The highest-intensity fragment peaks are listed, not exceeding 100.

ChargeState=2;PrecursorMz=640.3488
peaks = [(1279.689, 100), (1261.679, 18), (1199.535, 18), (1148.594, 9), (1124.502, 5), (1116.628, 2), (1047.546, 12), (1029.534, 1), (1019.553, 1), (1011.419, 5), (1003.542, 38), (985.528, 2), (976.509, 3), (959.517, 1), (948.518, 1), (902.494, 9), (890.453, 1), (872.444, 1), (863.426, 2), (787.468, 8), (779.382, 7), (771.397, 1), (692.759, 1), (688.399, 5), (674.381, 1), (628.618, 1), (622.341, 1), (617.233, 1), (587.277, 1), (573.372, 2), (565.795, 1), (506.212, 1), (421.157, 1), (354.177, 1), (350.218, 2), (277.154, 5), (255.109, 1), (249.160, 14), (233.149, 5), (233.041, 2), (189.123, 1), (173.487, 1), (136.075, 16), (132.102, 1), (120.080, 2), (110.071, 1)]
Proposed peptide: YLTDVDRIATL 0.99
Mods: none | Molecular formula: C57H94N14O19 | Intensity explained: 75% | Bond coverage: 10 of 10 | Source protein: Guanine nucleotide-binding protein subunit alpha-11 (GNA11, P29992) | Species: Homo sapiens | Order not fixed by the main ion series: none
Fragment assignments: 1279.689 = prec | 1003.542 = y9 | 136.075 = imm Y | 249.160 = a2 | 1047.546 = b9 | 902.494 = y8 | 1148.594 = b10 | 787.468 = y7 | 277.154 = b2 | 233.149 = y2 | 688.399 = y6 | 976.509 = b8 | 573.372 = y5 | 1116.628 = y10 | 985.528 = y9-18 | 863.426 = b7 | 1019.553 = a9 | 132.102 = y1 | 1029.534 = b9-18 | 948.518 = a8 | 565.795 = b10-18^2+

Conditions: The sample analysed here came from Homo sapiens. Sample conditions: run type: fraction series; strain: SK-N-MC expressing HLA-A*02:01; material: cells; health: Ewing sarcoma; treatment: untreated; extract: HLA class I peptides (bb7.2 immunoprecipitation); fraction: 5. The workflow contained no protease digestion step. Instrument = Orbitrap Fusion.